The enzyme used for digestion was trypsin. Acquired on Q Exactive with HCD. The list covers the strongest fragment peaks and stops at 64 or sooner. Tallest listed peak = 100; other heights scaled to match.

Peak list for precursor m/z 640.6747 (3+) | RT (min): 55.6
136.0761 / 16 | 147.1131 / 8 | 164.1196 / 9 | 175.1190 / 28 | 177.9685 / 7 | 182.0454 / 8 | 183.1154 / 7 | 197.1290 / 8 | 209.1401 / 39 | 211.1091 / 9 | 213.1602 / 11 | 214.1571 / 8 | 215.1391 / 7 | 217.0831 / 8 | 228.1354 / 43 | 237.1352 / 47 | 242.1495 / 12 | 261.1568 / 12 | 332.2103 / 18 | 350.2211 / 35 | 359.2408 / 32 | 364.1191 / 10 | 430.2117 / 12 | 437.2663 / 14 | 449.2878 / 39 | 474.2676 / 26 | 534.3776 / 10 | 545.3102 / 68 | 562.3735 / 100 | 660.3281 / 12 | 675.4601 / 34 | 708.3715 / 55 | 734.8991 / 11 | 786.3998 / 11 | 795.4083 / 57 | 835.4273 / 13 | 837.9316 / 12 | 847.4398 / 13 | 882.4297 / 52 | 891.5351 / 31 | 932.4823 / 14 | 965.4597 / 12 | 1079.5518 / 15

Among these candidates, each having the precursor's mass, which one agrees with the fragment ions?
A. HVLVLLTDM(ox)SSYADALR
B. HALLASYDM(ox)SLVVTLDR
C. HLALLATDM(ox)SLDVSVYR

Option A: HVLVLLTDM(ox)SSYADALR.

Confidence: near certain
Assignments:
136.0761 → immonium Y
175.1190 → y1
197.1290 → int(LT-H2O)
209.1401 → a2
213.1602 → int(VL)
215.1391 → int(LT)
217.0831 → int(TD)
237.1352 → b2
332.2103 → b3-H2O
350.2211 → b3
359.2408 → y3
364.1191 → int(TDM(ox))
437.2663 → b8-H2O^2
449.2878 → b4
474.2676 → y4
534.3776 → a5
545.3102 → y5
562.3735 → b5
675.4601 → b6
708.3715 → y6
795.4083 → y7
882.4297 → y8
891.5351 → b8